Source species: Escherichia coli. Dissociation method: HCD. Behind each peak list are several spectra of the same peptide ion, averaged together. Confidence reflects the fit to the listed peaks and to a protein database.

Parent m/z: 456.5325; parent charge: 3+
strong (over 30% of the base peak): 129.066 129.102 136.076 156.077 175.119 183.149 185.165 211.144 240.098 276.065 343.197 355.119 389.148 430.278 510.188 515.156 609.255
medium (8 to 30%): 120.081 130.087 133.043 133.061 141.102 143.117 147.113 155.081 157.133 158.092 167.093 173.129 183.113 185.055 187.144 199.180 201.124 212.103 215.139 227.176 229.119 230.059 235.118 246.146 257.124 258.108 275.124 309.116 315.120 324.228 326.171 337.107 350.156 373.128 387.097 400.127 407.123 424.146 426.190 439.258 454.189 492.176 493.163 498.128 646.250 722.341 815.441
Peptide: EQC[+57.0215]DLLVC[+57.0215]GHH
Confidence in the match: 99%
Next best: none close
Formula: C55H86N18O19S2; Share of listed intensity explained: 32%; Protein match: Universal stress protein D (uspD, P0AAB8); Position in protein: 102-112
Ions assigned: 156.077 y1 +H | 350.156 y3 +GH | 510.188 y4 +C[+57.0215] | 609.255 y5 +V | 722.341 y6 +L | 258.108 b2 +EQ | 646.250 b5 +C[+57.0215]DL | 275.124 y2-H2O | 492.176 y4-H2O | 240.098 b2-H2O | 400.127 b3-H2O | 515.156 b4-H2O | 355.119 internal C[+57.0215]GH | 389.148 internal C[+57.0215]DL | 454.189 internal VC[+57.0215]GH | 133.043 imm C(cam)